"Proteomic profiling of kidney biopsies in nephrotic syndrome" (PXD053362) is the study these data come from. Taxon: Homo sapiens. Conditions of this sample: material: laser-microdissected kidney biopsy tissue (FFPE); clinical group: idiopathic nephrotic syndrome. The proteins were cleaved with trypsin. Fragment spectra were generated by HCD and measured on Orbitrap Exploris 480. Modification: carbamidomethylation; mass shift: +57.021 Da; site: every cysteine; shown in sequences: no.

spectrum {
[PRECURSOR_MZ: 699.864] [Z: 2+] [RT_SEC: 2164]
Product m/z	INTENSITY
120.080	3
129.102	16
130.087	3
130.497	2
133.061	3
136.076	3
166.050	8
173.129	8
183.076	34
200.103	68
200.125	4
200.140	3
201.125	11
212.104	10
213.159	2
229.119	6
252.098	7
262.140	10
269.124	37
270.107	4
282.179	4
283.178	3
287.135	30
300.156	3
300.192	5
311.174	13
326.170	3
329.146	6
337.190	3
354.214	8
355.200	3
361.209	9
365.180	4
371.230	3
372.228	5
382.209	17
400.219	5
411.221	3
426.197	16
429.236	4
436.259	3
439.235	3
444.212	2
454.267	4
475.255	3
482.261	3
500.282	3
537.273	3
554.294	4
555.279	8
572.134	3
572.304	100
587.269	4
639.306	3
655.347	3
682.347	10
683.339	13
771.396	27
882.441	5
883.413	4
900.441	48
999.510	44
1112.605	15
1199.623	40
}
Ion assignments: 262.140: y2+ +DK | 361.209: y3+ +V | 475.255: y4+ +N | 572.304: y5+ +P | 771.396: y7+ +AQ | 900.441: y8+ +E | 999.510: y9+ +V | 1112.605: y10+ +L | 1199.623: y11+ +S | 200.103: b2+ +AQ | 287.135: b3+ +S | 400.219: b4+ +L | 129.102: y1-H2O+ | 130.087: y1-NH3+ | 554.294: y5-H2O+ | 555.279: y5-NH3+ | 683.339: y6-NH3+ | 882.441: y8-H2O+ | 883.413: y8-NH3+ | 655.347: y12-H2O++ | 183.076: b2-NH3+ | 269.124: b3-H2O+ | 270.107: b3-NH3+ | 382.209: b4-H2O+ | 482.261: b5-NH3+ | 682.347: b7-NH3+ | 173.129: int(SL-CO) | 201.125: int(SL) | 212.104: int(PN) | 213.159: int(LV) | 229.119: int(VE) | 282.179: int(SLV-H2O) | 300.156: int(VEA) | 300.192: int(SLV) | 311.174: int(PNV) | 329.146: int(EAQ) | 426.197: int(EAQP) | 429.236: int(SLVE)
Top candidate: AQSLVEAQPNVDK - 99%
Elemental formula: C59H99N17O22
Theoretical neutral mass: 1397.7151 Da
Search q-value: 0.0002
From protein: 2-oxoglutarate dehydrogenase complex component E1 (OGDH, Q02218)
Location: 110-122
Species: Homo sapiens
Stretches of unproven order: A1-Q2, A7-Q8, D12-K13